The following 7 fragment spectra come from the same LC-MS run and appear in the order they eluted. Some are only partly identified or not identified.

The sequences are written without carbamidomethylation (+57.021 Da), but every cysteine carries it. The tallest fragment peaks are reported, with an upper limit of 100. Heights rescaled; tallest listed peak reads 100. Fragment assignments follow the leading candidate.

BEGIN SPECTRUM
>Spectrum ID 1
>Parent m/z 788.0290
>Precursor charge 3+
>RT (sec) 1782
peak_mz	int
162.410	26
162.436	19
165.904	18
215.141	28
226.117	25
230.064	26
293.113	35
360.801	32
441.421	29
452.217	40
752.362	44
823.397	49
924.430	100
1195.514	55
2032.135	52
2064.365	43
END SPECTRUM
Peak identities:
452.217: y4
752.362: y7
823.397: y8
1195.514: b9
215.141: IT internal
293.113: YE internal
Best hit: KMIHDEDYYEITAAQTSMSK at M+1
Estimated confidence: high

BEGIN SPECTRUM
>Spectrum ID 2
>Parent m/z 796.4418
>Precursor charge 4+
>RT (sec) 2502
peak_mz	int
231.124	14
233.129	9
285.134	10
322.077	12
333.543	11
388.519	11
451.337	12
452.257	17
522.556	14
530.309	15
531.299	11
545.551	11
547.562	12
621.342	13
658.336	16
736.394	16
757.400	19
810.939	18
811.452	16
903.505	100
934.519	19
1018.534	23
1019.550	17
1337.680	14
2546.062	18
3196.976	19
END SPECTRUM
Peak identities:
530.309: y4
903.505: y7
452.257: y7^2
1018.534: y8
810.939: b15^2
658.336: PYLHF internal
757.400: PYLHFV internal
Best hit: KHIVLESGKEILTGDVGTTIADPYLHFVK at M+2
Estimated confidence: low

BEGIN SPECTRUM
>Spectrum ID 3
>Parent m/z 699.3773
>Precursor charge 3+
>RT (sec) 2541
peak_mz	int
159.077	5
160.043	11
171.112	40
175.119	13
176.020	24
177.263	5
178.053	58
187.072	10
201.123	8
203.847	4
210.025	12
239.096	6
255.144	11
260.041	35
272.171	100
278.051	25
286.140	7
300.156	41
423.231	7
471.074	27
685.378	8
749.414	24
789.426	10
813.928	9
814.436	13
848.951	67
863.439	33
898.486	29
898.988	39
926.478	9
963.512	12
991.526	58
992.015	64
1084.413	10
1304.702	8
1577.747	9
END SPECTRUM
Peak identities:
175.119: y1
272.171: y2
863.439: y7
848.951: y14^2
898.486: y15^2
991.526: y17^2
171.112: b2
300.156: b3
255.144: y2-17
159.077: GE-28 internal
187.072: GE internal
286.140: GEV internal
898.988: y15^2 isotope
Best hit: LGEVAEQHRLVAMFLEPR at M+1
Estimated confidence: high

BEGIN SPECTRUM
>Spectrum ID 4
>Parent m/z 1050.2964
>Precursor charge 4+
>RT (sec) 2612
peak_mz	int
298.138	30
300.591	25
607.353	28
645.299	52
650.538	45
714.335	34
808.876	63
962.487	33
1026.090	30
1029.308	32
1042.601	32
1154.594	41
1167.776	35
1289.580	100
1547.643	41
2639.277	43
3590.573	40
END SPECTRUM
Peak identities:
962.487: y8
1289.580: y11
645.299: y11^2
1154.594: b11
298.138: PEA internal
Best hit: AKLQIVEEGGEPEAIINALGPKPNIPAGTPDDETVERSNK at M+1
Estimated confidence: low

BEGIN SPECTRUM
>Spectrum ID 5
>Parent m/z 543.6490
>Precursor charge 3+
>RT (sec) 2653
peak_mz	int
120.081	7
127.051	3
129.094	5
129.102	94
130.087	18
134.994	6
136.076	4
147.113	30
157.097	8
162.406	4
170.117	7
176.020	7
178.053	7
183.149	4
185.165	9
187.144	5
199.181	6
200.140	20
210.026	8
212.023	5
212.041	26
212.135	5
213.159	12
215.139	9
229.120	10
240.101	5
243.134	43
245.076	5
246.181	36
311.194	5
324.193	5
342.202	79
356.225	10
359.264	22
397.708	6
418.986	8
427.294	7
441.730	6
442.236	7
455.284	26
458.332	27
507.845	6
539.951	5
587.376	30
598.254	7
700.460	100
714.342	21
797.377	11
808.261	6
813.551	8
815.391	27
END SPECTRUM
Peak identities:
147.113: y1
246.181: y2
359.264: y3
458.332: y4
587.376: y5
700.460: y6
813.551: y7
200.140: b2
714.342: b7
815.391: b8
129.102: y1-18
130.087: y1-17
120.081: b3-18^2
797.377: b8-18
157.097: GV internal
185.165: VL-28 internal
187.144: TI-28 internal
213.159: VL internal
215.139: TI internal
229.120: EV internal
243.134: IE internal
245.076: DE internal
324.193: IEV-18 internal
342.202: IEV internal
455.284: IIEV internal
Best hit: AKGVDENTIIEVLVK at M+1
Estimated confidence: very high

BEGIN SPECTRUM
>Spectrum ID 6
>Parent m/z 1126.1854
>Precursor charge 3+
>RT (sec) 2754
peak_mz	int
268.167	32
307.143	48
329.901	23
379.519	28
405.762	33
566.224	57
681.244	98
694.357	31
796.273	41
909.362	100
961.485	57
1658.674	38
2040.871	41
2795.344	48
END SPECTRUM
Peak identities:
307.143: y2
566.224: y5
681.244: y6
796.273: y7
909.362: y8
1658.674: y14
694.357: b13^2
268.167: b3-18
Best hit: VSVVAQSSPFKQEMLSPSECYILDN[Deamidated]GSDCK
Estimated confidence: low

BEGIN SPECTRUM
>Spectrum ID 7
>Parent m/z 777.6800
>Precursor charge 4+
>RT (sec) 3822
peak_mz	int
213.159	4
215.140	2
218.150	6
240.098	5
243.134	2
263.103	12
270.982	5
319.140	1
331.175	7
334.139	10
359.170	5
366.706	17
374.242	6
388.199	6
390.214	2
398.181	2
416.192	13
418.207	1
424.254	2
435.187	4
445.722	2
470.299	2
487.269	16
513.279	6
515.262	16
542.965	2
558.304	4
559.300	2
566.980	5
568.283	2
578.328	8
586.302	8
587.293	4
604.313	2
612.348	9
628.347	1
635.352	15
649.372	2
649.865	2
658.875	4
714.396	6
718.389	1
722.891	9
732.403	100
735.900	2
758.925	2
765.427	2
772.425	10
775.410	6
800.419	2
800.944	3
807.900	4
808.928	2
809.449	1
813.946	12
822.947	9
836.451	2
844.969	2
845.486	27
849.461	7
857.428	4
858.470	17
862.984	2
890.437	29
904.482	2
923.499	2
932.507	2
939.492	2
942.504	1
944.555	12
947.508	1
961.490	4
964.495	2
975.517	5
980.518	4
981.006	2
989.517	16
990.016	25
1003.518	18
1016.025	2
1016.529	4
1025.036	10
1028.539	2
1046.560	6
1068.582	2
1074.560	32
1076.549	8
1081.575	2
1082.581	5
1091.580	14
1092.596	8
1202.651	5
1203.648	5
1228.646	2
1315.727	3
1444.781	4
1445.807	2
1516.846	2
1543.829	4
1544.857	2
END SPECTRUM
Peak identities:
218.150: y2
374.242: y4
578.328: y6
635.352: y7
732.403: y8
366.706: y8^2
845.486: y9
944.555: y10
513.279: b5
612.348: b6
775.410: b7
890.437: b8
445.722: b8^2
1003.518: b9
1074.560: b10
1202.651: b11
1315.727: b12
1444.781: b13
722.891: b13^2
772.425: b14^2
822.947: b15^2
858.470: b16^2
989.517: b18^2
1025.036: b19^2
1081.575: b20^2
1544.857: y16-18
649.372: b12-18^2
649.865: b12-17^2
813.946: b15-18^2
849.461: b16-18^2
923.499: b17-17^2
980.518: b18-18^2
981.006: b18-17^2
1016.025: b19-18^2
1016.529: b19-17^2
1046.560: a10
213.159: LV internal
215.140: LE-28 internal
243.134: LE internal
263.103: FD internal
319.140: GGFG internal
334.139: AFD internal
359.170: PGGF internal
416.192: PGGFG internal
435.187: GDVY internal
470.299: KLEV internal
515.262: PGGFGV internal
990.016: b18^2 isotope
1203.648: b11 isotope
Best hit: IARGDVYDLAKLEVTAFDALVIPGGFGVAK at M+2
Estimated confidence: very high

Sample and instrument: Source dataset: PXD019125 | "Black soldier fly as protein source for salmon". The sample originates from Salmo salar. Experimental condition: material: skin mucus; time: 7 weeks of feeding. Peptides were produced with trypsin as the protease. Peptides were fragmented with HCD and the spectra were recorded on Q Exactive.